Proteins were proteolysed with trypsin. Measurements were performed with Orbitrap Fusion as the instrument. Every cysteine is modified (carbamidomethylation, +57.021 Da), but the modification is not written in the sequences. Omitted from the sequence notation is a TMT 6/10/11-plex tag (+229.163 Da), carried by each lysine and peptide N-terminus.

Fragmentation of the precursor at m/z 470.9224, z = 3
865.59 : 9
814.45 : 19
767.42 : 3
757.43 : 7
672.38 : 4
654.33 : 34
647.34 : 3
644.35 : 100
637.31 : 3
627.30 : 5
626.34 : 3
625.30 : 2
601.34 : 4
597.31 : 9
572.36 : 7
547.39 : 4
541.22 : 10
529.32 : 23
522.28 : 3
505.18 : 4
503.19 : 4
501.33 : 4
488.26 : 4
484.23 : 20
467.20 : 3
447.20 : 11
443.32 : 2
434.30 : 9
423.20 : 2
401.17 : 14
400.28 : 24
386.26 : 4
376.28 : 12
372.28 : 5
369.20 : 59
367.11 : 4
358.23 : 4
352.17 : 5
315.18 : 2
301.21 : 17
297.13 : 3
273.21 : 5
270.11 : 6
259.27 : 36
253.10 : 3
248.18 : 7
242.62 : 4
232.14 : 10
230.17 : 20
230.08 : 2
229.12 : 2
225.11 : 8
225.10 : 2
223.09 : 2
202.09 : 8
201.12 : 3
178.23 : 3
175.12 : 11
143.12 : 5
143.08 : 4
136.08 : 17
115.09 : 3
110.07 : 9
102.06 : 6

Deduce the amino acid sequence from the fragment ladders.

Neutral precursor mass: 1409.745 Da, from m/z 470.9224 at charge 3+.

Beginning at water plus a proton (19.018), read the y ions from the C-terminus:
y1 175.12: +156.10 = R
y2 232.14: +57.02 = G
y3 369.20: +137.06 = H
y4 484.23: +115.03 = D
y5 597.31: +113.08 = L/I
y6 654.33: +57.02 = G
y7 767.42: +113.09 = L/I
MH+ minus the last y ion: 643.33 = a stretch that the mass alone does not identify

Series: b; read from: N-terminus; start: a proton (1.007):
b1 301.21: +300.20 = A with the terminal +229.16
b2 400.28: +99.07 = V
b3 529.32: +129.04 = E
b4 644.35: +115.03 = D
b5 757.43: +113.08 = L/I
b6 814.45: +57.02 = G

Match = AVEDLGLDHGR, mass (calc.) = 1409.747 Da. The steps do not tell L from I, so the letters chosen there are not shown by the ladders.

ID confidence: almost certain
Peaks accounted for: {"175.12": "y1", "232.14": "y2", "369.20": "y3", "484.23": "y4", "242.62": "y4(2+)", "597.31": "y5", "654.33": "y6", "767.42": "y7", "301.21": "b1", "400.28": "b2", "529.32": "b3", "644.35": "b4", "757.43": "b5", "814.45": "b6", "352.17": "y3-NH3", "467.20": "y4-NH3", "637.31": "y6-NH3", "626.34": "b4-H2O", "273.21": "a1", "372.28": "a2", "501.33": "a3", "201.12": "internal-VE-CO", "229.12": "internal-VE", "423.20": "internal-GLDH", "102.06": "E immonium", "110.07": "H immonium", "230.17": "tag ion"}